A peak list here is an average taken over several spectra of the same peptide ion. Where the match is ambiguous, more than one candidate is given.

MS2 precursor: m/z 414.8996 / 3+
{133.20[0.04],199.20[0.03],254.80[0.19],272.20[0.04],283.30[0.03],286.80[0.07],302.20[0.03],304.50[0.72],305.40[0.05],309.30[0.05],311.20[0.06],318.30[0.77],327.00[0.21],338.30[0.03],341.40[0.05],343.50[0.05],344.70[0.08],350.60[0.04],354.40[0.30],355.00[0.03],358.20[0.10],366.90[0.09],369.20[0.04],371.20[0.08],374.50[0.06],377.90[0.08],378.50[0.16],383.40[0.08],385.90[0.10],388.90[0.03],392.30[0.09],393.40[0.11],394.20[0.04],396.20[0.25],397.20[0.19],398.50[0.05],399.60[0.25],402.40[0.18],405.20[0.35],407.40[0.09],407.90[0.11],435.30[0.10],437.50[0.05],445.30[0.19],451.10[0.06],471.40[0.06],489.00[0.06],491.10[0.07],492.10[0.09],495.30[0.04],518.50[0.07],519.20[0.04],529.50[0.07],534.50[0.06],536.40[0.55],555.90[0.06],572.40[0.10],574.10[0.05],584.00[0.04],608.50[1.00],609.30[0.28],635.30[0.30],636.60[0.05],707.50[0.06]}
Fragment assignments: y5(2+) = 304.50, b6(2+) = 318.30, y6(2+) = 354.40, b4-H2O = 405.20, b8(2+) = 435.30, y4 = 445.30, b5 = 536.40, y5 = 608.50, b6 = 635.30, y6 = 707.50
Peptide call: THPSIVYANLK [99%]
Modified residues: none; Elemental formula: C57H91N15O16; Matched intensity: 49%; Cleavages seen: 4 of 10; Source protein: Serine/threonine-protein kinase tor2 (tor2, Q9Y7K2); Protein's organism: Schizosaccharomyces pombe; Order not shown by the fragments: T1-I5, N9-K11

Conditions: The sample derives from Schizosaccharomyces pombe. The fragments were produced by CID. Fragment masses are of low resolution, good to about 0.5 m/z.